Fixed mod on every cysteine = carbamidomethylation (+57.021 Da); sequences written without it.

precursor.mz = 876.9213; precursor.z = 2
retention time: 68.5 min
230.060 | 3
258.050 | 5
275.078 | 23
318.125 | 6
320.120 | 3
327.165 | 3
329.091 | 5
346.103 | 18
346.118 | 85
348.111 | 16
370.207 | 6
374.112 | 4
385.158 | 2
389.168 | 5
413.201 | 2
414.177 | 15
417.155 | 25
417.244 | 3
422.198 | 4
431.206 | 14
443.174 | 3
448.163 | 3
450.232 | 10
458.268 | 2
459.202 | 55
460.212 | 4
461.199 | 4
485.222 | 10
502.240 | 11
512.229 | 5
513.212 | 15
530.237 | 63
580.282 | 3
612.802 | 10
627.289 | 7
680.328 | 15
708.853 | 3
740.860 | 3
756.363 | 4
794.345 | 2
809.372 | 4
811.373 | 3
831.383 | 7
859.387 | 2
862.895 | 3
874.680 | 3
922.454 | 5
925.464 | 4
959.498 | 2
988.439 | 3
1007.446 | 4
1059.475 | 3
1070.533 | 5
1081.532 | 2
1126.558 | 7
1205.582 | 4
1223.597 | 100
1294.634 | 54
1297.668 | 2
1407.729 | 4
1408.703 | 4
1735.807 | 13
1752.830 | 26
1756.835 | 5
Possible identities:
1) CNAIAPGFIETEMTAK 99%
Molecular formula: C75H121N19O25S2
Calculated monoisotopic mass: 1751.8222 Da
Mass error: +3.3 ppm
Explained intensity: 67%
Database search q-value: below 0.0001
Neutral mass: 1751.828 Da
Marked peaks: 1223.597 (y(11)), 346.118 (b(3)), 530.237 (b(5)), 459.202 (b(4)), 1294.634 (y(12)), 1752.830 (p), 275.078 (b(2)), 513.212 (b(5)-NH3), 680.328 (y(6)), 431.206 (a(4)), 831.383 (b(8)), 627.289 (b(6)), 370.207 (int NAIA), 318.125 (a(3)), 922.454 (y(8)), 329.091 (b(3)-NH3), 512.229 (b(5)-H2O), 809.372 (y(7)), 1407.729 (y(13)), 1205.582 (y(11)-H2O)

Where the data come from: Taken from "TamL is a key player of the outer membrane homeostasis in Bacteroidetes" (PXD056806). The biological source of the sample is Flavobacterium johnsoniae. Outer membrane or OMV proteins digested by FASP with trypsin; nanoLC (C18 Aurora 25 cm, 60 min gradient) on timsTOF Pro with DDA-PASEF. Protein digestion was performed with trypsin. For these measurements the instrument was timsTOF Pro.